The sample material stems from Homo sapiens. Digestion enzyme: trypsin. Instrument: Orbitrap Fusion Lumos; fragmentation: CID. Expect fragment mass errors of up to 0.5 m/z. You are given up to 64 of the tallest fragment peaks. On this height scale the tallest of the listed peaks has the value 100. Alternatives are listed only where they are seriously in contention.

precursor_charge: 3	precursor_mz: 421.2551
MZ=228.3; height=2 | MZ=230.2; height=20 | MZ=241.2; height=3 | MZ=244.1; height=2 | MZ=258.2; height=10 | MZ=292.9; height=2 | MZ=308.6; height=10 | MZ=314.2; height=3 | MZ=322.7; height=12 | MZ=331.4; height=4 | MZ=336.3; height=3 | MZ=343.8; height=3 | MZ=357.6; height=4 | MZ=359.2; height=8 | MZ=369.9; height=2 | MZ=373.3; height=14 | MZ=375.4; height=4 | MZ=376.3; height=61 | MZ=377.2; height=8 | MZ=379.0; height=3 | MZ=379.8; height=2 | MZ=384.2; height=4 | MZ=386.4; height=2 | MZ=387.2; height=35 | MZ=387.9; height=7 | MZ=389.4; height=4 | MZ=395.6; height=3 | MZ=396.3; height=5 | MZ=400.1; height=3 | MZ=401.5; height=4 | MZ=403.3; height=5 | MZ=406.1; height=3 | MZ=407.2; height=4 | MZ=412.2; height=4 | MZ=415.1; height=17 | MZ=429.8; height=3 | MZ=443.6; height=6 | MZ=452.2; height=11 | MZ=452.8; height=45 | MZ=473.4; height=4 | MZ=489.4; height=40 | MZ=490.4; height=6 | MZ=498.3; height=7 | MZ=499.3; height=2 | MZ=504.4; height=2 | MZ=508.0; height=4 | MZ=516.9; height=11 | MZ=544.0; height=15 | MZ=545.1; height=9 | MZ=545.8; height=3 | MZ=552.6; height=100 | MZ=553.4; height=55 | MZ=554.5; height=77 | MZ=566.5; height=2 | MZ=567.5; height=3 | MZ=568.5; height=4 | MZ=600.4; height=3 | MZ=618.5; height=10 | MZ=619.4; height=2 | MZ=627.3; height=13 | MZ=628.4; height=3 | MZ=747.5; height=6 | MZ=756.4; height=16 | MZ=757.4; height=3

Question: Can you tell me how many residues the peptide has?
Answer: 7 amino acid residues.

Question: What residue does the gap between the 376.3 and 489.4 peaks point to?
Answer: Difference 113.1, in line with leucine or isoleucine (L/I) (residue mass 113.1).

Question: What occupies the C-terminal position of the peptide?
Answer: K (lysine).

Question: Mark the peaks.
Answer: 376.3 y1 +K(+229.16); 489.4 y2 +L; 618.5 y3 +E; 322.7 b4^2+; 387.2 b5^2+ +E; 627.3 b4-NH3; 756.4 b5-NH3; 377.2 y1 isotope; 490.4 y2 isotope; 619.4 y3 isotope; 628.4 b4-NH3 isotope; 757.4 b5-NH3 isotope

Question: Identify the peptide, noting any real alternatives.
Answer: (+229.16)-SAQQELK(+229.16) - 99%

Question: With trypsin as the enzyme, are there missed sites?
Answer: No.

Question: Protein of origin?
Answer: Small vasohibin-binding protein (SVBP, Q8N300), residues 26 to 32.